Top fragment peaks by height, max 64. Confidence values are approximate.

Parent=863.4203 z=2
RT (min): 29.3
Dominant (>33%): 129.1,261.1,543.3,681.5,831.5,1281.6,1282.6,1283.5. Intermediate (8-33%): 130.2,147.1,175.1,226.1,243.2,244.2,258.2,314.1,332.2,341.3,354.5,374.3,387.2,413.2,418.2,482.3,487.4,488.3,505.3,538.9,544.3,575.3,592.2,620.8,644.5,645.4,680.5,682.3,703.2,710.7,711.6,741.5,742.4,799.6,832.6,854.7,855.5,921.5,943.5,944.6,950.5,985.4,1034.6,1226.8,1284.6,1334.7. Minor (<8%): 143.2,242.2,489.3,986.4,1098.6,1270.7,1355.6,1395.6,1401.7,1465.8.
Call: KNKEQLSDM[Oxidation]MMINK - 0.55; KNKEQLSDMM[Oxidation]MINK - 0.40
Protein: Ras GTPase-activating-like protein IQGAP1 (IQGAP1, P46940)
Location: 940-953
Peaks accounted for for the first candidate: 147.1 is y1; 261.1 is y2; 374.3 is y3; 505.3 is y4; 985.4 is y8; 1098.6 is y9; 1226.8 is y10; 1355.6 is y11; 799.6 is y13++; 243.2 is b2; 741.5 is b6; 943.5 is b8; 129.1 is y1-H2O; 487.4 is y4-H2O; 488.3 is y4-NH3; 226.1 is b2-NH3; 482.3 is b4-H2O; 1334.7 is b11-H2O; 854.7 is precursor-H2O++; 489.3 is y4-NH3 isotope; 986.4 is y8 isotope

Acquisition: Taxon: Homo sapiens. Sample conditions: strain: HEK; material: cell lysate; extract: GFP-Trap immunoprecipitation, on-bead trypsin/LysC digest; time: 2 days after transfection. The digesting enzyme was trypsin. MS instrument: Orbitrap Fusion | fragmentation: HCD. Expect fragment mass errors of up to 0.5 m/z.